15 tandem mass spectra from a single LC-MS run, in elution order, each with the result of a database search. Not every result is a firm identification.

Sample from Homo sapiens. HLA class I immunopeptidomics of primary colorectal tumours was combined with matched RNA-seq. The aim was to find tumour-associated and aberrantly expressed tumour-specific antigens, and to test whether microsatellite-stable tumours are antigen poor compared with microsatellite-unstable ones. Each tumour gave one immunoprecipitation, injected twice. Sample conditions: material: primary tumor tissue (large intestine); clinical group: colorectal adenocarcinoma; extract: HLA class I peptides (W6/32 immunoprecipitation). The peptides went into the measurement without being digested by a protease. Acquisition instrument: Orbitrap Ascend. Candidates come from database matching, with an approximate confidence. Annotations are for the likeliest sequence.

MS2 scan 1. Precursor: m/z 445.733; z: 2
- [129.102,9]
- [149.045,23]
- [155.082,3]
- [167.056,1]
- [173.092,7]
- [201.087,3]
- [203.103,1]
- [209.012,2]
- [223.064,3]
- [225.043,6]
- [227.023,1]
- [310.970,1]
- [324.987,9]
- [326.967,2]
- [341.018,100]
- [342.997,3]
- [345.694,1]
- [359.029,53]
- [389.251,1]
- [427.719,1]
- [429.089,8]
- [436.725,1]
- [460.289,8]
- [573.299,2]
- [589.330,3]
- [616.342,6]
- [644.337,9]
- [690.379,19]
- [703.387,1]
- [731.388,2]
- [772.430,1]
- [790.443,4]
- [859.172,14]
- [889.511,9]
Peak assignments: 389.251 y3; 460.289 y4; 589.330 y5; 690.379 y6; 345.694 y6²⁺; 201.087 b2; 173.092 a2; 436.725 prec-H2O²⁺
Match: AETEARTL (confidence 90%)
Molecular formula: C36H63N11O15
Share of listed intensity explained: 14%
Order not shown by the fragments: A1-E2, R6-L8

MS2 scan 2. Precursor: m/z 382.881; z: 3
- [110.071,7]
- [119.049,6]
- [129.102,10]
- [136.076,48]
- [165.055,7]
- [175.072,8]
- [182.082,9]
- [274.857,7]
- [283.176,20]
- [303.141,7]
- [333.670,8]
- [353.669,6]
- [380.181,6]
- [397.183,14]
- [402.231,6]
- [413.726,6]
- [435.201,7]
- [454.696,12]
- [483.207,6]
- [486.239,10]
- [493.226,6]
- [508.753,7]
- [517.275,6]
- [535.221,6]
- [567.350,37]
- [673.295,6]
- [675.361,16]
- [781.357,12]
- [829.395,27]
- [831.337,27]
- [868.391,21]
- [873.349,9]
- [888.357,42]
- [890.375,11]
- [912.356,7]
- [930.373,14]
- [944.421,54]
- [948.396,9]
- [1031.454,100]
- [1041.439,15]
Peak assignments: 182.082 y1; 675.361 y5; 402.231 y6²⁺; 517.275 y8²⁺; 508.753 y8-NH3²⁺; 110.071 imm H; 136.076 imm Y
Match: LTEKSHIRY (confidence 98%)
Molecular formula: C51H83N15O15
Share of listed intensity explained: 15%
Order not shown by the fragments: T2-E3, S5-R8
Probable second peptide in the scan: DSDRYRDGY, 3+, precursor 382.83. Ions: 673.295 y5; 829.395 y6; 944.421 y7; 1031.454 y8

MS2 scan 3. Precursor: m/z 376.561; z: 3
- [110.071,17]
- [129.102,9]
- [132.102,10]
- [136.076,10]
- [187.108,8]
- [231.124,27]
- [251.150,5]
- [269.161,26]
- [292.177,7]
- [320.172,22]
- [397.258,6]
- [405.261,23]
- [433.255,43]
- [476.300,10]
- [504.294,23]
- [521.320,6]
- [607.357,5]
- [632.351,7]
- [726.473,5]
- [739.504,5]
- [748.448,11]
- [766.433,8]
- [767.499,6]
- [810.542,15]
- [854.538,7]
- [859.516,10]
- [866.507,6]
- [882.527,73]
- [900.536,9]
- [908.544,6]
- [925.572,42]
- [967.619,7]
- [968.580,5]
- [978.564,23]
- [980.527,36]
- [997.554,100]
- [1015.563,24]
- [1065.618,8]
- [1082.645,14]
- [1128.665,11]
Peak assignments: 269.161 y2; 397.258 y3; 632.351 b5; 859.516 b7; 251.150 y2-H2O; 110.071 imm H
Match: RLFQSVKLH (confidence 85%); or another sequence or form (confidence 15%)
Molecular formula: C52H86N16O12
Share of listed intensity explained: 10%
Order not shown by the fragments: R1-S5, L8-H9

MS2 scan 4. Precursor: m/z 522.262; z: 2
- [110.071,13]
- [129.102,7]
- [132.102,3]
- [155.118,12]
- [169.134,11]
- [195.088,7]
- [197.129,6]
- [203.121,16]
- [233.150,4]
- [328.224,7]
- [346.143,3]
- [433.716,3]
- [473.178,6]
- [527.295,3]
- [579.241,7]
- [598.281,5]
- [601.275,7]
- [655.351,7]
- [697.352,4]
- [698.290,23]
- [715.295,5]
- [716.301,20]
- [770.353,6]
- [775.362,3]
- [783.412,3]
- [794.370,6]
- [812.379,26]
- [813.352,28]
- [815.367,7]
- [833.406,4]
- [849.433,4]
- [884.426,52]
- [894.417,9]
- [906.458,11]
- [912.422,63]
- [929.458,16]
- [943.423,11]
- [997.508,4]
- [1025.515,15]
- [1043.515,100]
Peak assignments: 132.102 y1; 328.224 y3; 849.433 y7; 906.458 y8; 195.088 b2; 473.178 b4; 601.275 b5; 716.301 b6; 813.352 b7; 912.422 b8; 698.290 b6-H2O; 894.417 b8-H2O; 884.426 a8; 1043.515 prec; 110.071 imm H
Match: HGYDKDPVL (confidence 99%)
Molecular formula: C47H70N12O15
Share of listed intensity explained: 65%
Order not shown by the fragments: Y3-D4
Probable second peptide in the scan: VMDVNSSKY, 2+, precursor 521.75. Ions: 346.143 b3; 598.281 y5; 697.352 y6; 812.379 y7; 943.423 y8

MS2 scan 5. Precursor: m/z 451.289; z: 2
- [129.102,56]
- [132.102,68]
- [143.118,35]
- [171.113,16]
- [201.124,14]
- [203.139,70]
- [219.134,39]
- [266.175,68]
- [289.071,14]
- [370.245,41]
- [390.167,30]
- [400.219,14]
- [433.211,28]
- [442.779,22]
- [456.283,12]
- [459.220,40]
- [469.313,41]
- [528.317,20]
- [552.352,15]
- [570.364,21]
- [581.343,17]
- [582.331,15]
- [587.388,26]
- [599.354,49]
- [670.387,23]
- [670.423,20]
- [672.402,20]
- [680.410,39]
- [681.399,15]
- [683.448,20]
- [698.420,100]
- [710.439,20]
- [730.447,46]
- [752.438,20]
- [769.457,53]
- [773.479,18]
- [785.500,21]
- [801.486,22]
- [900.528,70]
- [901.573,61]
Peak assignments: 132.102 y1; 219.134 y2; 773.479 y7; 370.245 b3; 570.364 b5; 683.448 b6; 201.124 y2-H2O; 552.352 b5-H2O; 442.779 prec-NH3²⁺; 901.573 prec
Match: KIQSLLSL (confidence 90%)
Molecular formula: C41H76N10O12
Share of listed intensity explained: 24%
Order not shown by the fragments: I2-Q3, S4-L5
Probable second peptide in the scan: VAKAVTQAL, 2+, precursor 450.78. Ions: 171.113 b2; 203.139 y2; 469.313 b5; 698.420 b7; 730.447 y7; 769.457 b8; 801.486 y8

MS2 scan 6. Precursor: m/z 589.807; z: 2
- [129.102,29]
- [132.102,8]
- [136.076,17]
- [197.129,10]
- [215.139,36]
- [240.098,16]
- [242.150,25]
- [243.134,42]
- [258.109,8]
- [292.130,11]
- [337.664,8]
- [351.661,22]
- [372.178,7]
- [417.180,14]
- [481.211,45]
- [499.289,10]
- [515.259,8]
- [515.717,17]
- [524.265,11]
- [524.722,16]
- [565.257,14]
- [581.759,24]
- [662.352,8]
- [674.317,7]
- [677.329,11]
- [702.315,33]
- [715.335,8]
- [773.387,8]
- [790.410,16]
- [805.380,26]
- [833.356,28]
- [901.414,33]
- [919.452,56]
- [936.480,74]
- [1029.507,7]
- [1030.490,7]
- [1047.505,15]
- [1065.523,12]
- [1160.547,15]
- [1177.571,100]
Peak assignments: 132.102 y1; 936.480 y7; 1065.523 y8; 243.134 b2; 499.289 b4; 662.352 b5; 790.410 b6; 919.452 b7; 1047.505 b8; 524.265 b8²⁺; 242.150 y2-H2O; 372.178 y3-NH3; 773.387 b6-NH3; 1029.507 b8-H2O; 1030.490 b8-NH3; 515.259 b8-H2O²⁺; 215.139 a2; 136.076 imm Y
Match: LEKQYQEQL (confidence 99%)
Molecular formula: C52H83N13O18
Share of listed intensity explained: 43%
Order not shown by the fragments: K3-Q4

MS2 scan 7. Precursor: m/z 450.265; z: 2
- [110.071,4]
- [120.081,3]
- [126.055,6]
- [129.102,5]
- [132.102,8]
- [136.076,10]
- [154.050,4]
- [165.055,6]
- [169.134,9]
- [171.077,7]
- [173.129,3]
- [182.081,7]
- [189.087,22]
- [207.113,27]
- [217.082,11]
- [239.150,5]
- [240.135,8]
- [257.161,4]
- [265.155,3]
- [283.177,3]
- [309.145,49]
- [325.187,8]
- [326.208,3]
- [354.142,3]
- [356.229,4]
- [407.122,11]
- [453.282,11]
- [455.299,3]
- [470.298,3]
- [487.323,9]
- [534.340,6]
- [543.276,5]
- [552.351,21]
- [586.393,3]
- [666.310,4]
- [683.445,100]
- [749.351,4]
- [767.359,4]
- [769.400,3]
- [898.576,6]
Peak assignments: 132.102 y1; 487.323 y4; 586.393 y5; 683.445 y6; 217.082 b2; 470.298 y4-NH3; 189.087 a2; 325.187 internal PVQ; 356.229 internal VQK; 453.282 internal PVQK; 455.299 internal VQKV; 552.351 internal PVQKV
Match: SEPVQKVL (confidence 75%); or SEPVKINI (confidence 20%)
Another sequence also explains some of the peaks.

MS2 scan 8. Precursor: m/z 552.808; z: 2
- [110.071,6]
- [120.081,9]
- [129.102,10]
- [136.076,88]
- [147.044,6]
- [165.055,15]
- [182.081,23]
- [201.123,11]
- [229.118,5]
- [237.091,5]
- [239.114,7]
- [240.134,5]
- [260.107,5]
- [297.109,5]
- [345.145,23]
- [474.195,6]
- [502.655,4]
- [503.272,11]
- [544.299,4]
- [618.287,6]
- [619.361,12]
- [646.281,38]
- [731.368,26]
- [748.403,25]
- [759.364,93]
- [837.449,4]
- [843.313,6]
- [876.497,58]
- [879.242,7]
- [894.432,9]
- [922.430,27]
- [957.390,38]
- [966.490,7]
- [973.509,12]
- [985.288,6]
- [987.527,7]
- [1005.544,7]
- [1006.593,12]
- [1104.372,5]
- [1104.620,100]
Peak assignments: 619.361 y5; 748.403 y6; 876.497 y7; 1005.544 y8; 503.272 y8²⁺; 229.118 b2; 973.509 b8; 987.527 y8-H2O; 201.123 a2; 544.299 prec-NH3²⁺
Match: VEKEMRVTL (confidence 99%)
Molecular formula: C47H85N13O15S
Share of listed intensity explained: 20%
Order not shown by the fragments: M5-T8

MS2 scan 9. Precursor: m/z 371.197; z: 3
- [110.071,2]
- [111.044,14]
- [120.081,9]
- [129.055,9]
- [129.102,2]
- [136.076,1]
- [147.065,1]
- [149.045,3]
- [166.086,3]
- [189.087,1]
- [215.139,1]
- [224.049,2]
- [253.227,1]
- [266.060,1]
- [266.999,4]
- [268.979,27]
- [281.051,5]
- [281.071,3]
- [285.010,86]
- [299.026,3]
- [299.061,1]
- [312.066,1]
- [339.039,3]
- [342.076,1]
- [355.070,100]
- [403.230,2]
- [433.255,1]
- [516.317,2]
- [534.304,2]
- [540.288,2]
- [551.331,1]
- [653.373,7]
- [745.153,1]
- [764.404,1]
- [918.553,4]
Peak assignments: 403.230 y3; 516.317 y4; 653.373 y5; 764.404 y6-H2O; 189.087 a2; 110.071 imm H
Match: SELEHLDRL (confidence 90%)
Molecular formula: C47H78N14O17
Share of listed intensity explained: 5%
Order not shown by the fragments: S1-E4, D7-L9

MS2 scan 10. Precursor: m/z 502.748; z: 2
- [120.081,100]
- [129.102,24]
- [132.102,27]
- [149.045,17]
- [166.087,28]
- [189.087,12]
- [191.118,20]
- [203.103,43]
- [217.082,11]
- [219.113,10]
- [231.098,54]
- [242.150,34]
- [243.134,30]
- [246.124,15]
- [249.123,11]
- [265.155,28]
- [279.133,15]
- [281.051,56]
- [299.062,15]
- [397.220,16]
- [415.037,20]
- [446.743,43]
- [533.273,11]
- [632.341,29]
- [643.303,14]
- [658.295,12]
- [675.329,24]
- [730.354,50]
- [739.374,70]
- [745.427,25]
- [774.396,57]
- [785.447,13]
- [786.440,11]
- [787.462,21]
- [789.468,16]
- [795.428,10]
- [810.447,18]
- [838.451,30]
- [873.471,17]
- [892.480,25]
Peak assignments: 132.102 y1; 397.220 y3; 675.329 y5; 774.396 y6; 231.098 b2; 242.150 y2-H2O; 243.134 y2-NH3; 203.103 a2; 120.081 imm F
Match: TEVFMHQL (confidence 99%)
Molecular formula: C45H69N11O13S
Share of listed intensity explained: 36%
Order not shown by the fragments: T1-E2, F4-M5, H6-Q7

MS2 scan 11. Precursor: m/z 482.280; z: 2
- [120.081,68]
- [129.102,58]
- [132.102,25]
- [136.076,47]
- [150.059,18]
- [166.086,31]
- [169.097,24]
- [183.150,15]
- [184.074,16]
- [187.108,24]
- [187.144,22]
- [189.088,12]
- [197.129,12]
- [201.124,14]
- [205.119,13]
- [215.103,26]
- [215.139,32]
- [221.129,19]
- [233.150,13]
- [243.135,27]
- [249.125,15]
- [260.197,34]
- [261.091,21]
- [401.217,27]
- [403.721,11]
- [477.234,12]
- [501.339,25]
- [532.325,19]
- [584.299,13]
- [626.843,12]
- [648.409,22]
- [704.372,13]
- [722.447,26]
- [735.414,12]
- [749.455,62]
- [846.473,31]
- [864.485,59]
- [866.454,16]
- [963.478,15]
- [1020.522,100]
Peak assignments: 132.102 y1; 260.197 y2; 501.339 y4; 648.409 y5; 749.455 y6; 864.485 y7; 215.103 b2; 846.473 y7-H2O; 187.108 a2; 477.234 internal DTFL; 120.081 imm F
Match: VDTFLQKL (confidence 99%)
Molecular formula: C45H74N10O13
Share of listed intensity explained: 37%
Order not shown by the fragments: L5-Q6

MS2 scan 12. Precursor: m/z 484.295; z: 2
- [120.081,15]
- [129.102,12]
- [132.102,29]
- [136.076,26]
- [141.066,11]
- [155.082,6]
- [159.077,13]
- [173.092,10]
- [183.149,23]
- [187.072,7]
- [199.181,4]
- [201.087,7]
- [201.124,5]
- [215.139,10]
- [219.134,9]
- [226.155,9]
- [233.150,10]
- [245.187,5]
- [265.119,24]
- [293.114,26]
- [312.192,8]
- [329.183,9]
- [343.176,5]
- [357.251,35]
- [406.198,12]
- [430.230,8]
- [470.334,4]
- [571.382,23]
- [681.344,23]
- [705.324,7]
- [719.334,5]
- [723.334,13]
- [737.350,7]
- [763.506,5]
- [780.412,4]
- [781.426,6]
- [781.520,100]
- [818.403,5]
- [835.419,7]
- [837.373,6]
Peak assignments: 132.102 y1; 357.251 y3; 470.334 y4; 571.382 y5; 781.520 y7; 187.072 b2; 763.506 y7-H2O; 159.077 a2; 312.192 internal PIT
Match: GEPITIPKL (confidence 99%)
Molecular formula: C45H78N10O13
Share of listed intensity explained: 41%
Order not shown by the fragments: G1-E2, P3-I4, P7-K8

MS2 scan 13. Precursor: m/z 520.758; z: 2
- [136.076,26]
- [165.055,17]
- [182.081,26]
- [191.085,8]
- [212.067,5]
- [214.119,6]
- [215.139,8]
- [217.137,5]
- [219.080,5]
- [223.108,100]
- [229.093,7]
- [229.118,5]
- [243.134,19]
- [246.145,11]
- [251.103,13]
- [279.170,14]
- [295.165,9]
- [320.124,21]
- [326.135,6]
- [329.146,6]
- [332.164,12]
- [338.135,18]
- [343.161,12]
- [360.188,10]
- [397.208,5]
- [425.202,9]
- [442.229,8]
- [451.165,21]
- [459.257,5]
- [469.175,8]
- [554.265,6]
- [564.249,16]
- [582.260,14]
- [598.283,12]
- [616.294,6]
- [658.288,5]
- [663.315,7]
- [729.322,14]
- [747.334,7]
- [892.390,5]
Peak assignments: 246.145 y2; 360.188 y3; 459.257 y4; 251.103 b2; 338.135 b3; 469.175 b4; 582.260 b5; 229.118 y2-NH3; 343.161 y3-NH3; 442.229 y4-NH3; 320.124 b3-H2O; 451.165 b4-H2O; 564.249 b5-H2O; 663.315 b6-H2O; 892.390 b8-NH3; 223.108 a2; 554.265 a5; 191.085 internal SM-CO; 214.119 internal VN; 219.080 internal SM; 229.093 internal NN; 332.164 internal SMI; 136.076 imm Y
Match: SYSMIVNNL (confidence 99%)
Molecular formula: C45H73N11O15S
Share of listed intensity explained: 66%
Order not shown by the fragments: S1-Y2, N8-L9

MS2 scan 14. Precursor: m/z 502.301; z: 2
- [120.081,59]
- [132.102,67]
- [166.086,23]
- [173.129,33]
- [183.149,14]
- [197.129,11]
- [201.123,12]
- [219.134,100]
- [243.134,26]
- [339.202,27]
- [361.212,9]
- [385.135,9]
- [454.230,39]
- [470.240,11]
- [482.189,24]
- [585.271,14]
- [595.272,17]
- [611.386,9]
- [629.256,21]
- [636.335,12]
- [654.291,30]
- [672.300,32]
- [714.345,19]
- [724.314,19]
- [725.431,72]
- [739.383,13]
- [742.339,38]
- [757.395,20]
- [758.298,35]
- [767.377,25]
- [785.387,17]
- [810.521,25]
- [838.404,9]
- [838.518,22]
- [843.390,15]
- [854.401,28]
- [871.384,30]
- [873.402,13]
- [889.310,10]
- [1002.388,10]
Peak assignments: 166.086 y1; 243.134 b2; 611.386 b5; 725.431 b6; 838.518 b7; 810.521 a7; 120.081 imm F
Match: IERVINIF (confidence 95%)
Molecular formula: C47H78N12O12
Share of listed intensity explained: 23%
Order not shown by the fragments: I1-E2, R3-I5

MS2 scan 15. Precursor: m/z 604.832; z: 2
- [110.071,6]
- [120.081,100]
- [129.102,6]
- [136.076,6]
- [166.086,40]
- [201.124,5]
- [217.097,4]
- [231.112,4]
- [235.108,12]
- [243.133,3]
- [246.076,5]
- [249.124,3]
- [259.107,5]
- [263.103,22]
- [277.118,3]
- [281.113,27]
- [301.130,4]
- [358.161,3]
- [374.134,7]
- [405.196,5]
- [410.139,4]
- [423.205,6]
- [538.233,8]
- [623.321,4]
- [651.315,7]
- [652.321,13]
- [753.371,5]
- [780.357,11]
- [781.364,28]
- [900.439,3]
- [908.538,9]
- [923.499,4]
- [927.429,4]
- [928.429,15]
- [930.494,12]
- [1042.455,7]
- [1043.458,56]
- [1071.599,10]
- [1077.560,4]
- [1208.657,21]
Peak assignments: 908.538 y7; 1071.599 y8; 301.130 b2; 930.494 b7; 1077.560 b8; 1208.657 prec; 110.071 imm H; 120.081 imm F; 136.076 imm Y
Match: HYLRVFNFL (confidence 98%)
Molecular formula: C60H85N15O12
Share of listed intensity explained: 34%
Order not shown by the fragments: L3-N7
Probable second peptide in the scan: KYMDIEFDF, 2+, precursor 604.27. Ions: 166.086 y1; 281.113 y2; 423.205 b3; 538.233 b4; 651.315 b5; 780.357 b6; 927.429 b7; 1042.455 b8